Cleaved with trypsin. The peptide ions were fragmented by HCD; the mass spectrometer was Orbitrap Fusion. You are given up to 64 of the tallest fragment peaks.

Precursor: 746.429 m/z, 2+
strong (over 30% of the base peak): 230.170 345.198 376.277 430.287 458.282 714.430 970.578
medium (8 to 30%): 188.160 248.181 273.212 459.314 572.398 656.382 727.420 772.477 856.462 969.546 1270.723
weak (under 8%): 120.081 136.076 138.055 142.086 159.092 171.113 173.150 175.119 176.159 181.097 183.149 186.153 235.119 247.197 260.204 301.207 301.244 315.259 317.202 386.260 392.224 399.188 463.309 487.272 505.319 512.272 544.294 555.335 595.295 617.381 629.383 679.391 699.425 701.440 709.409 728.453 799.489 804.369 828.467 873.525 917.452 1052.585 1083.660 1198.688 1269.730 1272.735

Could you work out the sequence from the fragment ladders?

The precursor, m/z 746.429 with charge state 2+, has neutral mass 1490.843 Da.

b series, read from the N-terminus, starting from a proton (1.007):
b1 345.198: +344.191 = D with the terminal +229.16
b2 458.282: +113.084 = L/I
b3 555.335: +97.053 = P
b4 656.382: +101.047 = T
b5 727.420: +71.038 = A
b6 856.462: +129.042 = E
b7 969.546: +113.084 = L/I
From the final b ion to the whole peptide (MH+ minus water): 504.29 = a gap consistent with K(+229.16) + M(+15.99)

These steps get as far as (+229.16)-DLPTAEL[504.29], leaving the gaps open. L is written for L/I.

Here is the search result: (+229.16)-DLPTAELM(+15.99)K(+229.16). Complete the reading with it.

The gap of 504.29 is M(+15.99)K(+229.16), calculated 504.293.
The whole peptide comes to 1490.842 Da, against 1490.843 measured.

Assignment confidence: 0.99
Assignments:
230.170	cleaved tag
317.202	a1
345.198	b1
376.277	y1
399.188	PTAE internal
430.287	a2
458.282	b2
459.314	y2-CH4SO
512.272	PTAEL internal
555.335	b3
572.398	y3-CH4SO
656.382	b4
699.425	a5
701.440	y4-CH4SO
709.409	b5-H2O
714.430	prec-CH4SO++
727.420	b5
772.477	y5-CH4SO
828.467	a6
856.462	b6
873.525	y6-CH4SO
969.546	b7
970.578	y7-CH4SO
1052.585	b8-CH4SO
1083.660	y8-CH4SO